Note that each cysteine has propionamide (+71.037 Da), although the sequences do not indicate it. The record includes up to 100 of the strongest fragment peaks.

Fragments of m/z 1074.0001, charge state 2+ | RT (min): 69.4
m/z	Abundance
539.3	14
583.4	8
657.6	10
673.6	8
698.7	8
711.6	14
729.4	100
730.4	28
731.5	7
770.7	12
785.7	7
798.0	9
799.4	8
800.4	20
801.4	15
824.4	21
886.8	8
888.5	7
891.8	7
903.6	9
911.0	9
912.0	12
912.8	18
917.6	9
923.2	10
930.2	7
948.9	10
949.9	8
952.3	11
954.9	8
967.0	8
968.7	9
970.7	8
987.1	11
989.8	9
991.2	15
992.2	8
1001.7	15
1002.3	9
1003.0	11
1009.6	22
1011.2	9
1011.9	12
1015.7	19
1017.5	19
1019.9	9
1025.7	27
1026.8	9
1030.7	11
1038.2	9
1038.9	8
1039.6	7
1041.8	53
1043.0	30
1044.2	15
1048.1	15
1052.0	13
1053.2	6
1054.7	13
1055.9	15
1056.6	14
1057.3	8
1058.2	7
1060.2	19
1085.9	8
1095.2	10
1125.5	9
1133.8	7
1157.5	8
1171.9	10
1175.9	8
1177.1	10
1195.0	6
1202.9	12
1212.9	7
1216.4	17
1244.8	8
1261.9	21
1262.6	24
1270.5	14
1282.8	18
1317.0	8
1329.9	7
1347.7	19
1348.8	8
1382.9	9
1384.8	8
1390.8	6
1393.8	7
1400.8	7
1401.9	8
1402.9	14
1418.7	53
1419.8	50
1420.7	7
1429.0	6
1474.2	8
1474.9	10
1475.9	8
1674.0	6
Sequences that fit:
- NVSTGDVNVEM(+15.99)NAAPGVDLTQ: 40%
Precursor neutral mass: 2145.986 Da
Peak labels: 729.4 [y7+], 800.4 [y8+], 1474.9 [y14+], 673.6 [b7+], 1347.7 [b13+], 1418.7 [b14+], 1400.8 [b14-H2O+], 730.4 [y7+ isotope], 1348.8 [b13+ isotope], 1419.8 [b14+ isotope], 1475.9 [y14+ isotope]

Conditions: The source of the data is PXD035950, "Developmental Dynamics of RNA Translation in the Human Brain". Taxonomy: Homo sapiens. Sample conditions: material: neurons. The proteins had been digested by trypsin. MS instrument: LTQ Orbitrap Velos | fragmentation: CID. Expect fragment mass errors of up to 0.5 m/z.